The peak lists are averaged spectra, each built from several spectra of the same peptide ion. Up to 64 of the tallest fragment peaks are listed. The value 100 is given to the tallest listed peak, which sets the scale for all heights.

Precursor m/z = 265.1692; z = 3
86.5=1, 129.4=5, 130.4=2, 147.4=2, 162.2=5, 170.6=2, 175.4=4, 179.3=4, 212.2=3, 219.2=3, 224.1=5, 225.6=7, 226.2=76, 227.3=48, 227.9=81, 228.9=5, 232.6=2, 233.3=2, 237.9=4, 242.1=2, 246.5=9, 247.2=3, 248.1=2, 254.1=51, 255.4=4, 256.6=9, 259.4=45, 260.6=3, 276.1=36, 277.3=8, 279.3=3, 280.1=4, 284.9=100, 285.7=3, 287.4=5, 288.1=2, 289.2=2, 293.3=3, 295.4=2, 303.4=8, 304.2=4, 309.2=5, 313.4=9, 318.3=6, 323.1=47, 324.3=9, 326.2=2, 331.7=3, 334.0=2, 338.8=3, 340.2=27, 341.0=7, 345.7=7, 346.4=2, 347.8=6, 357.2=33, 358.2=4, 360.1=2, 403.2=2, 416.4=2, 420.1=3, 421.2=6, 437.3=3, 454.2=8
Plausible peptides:
#1 KPNPPIK 0.85
Calculated monoisotopic mass: 792.4858 Da | Intensity explained: 49% | Cleavages seen: 3 of 6 | Source protein: Peptidyl-prolyl cis-trans isomerase A (ppiA, P0AFL3) | Location: 92-98 | Species: Escherichia coli | Residues whose order the peaks leave open: K1-P2, P5-K7
Fragment matches:
b2: 226.2
y4 2+: 227.9
prec-H2O 3+: 259.4
y5 2+: 284.9
b3: 340.2
y3: 357.2
y3 13C: 358.2
y4: 454.2

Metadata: The sample originates from Escherichia coli. Fragmentation = CID. Fragment masses are of low resolution, good to about 0.5 m/z.